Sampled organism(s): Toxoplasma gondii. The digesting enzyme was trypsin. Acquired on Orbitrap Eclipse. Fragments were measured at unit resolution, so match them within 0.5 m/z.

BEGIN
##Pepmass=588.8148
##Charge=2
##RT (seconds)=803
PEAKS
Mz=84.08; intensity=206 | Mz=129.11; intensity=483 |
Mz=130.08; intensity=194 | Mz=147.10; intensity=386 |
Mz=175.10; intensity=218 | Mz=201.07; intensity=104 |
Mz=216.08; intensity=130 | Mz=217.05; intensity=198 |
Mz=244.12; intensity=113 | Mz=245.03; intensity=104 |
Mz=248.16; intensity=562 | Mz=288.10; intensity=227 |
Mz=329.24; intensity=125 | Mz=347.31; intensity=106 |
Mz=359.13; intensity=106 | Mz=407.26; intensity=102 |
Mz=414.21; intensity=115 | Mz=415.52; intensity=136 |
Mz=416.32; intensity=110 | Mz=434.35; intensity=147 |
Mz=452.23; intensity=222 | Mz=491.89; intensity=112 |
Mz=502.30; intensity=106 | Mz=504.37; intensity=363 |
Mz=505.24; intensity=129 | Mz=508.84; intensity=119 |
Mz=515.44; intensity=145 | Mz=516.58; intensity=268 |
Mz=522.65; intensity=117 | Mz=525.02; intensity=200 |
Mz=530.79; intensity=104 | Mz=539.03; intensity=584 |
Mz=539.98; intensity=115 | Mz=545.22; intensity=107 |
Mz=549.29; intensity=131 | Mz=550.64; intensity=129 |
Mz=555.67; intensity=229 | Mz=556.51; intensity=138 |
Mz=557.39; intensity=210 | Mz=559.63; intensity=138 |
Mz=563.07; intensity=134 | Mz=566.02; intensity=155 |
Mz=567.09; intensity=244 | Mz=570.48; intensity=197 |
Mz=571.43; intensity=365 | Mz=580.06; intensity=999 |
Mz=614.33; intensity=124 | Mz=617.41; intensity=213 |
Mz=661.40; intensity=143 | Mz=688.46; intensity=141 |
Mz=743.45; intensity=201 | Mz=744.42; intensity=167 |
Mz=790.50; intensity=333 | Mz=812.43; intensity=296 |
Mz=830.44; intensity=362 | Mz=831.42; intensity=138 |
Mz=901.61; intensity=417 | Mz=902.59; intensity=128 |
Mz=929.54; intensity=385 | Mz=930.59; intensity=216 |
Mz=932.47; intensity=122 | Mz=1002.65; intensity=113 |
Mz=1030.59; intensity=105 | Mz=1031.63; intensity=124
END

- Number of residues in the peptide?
  Its length is 11 residues.

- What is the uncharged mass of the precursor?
  In daltons, 1175.615, from (m/z − 1.00728) × 2.

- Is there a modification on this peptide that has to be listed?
  Negative.

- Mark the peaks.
  147.10 [y1], 248.16 [y2], 347.31 [y3], 434.35 [y4], 515.44 [b5], 614.33 [b6], 743.45 [b7], 830.44 [b8], 929.54 [b9], 1030.59 [b10], 129.11 [y1-H2O], 932.47 [y9-NH3], 812.43 [b8-H2O], 329.24 [a3 or y3-H2O], 580.06 [p-H2O 2+], 831.42 [b8 iso1], 930.59 [b9 iso1]

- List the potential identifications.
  {"ARETGVESVTK": "98%"}

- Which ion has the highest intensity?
  m/z 580.06 is p-H2O 2+: the whole peptide after loss of water.

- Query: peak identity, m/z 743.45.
  The identity of the m/z 743.45 peak is b7: the first 7 residues (ARETGVE), charge 1+.

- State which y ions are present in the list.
  y1, y2, y3 and y4.

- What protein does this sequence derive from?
  NLI interacting factor family phosphatase (TGME49_202550, S8F348), residues 1754 to 1764.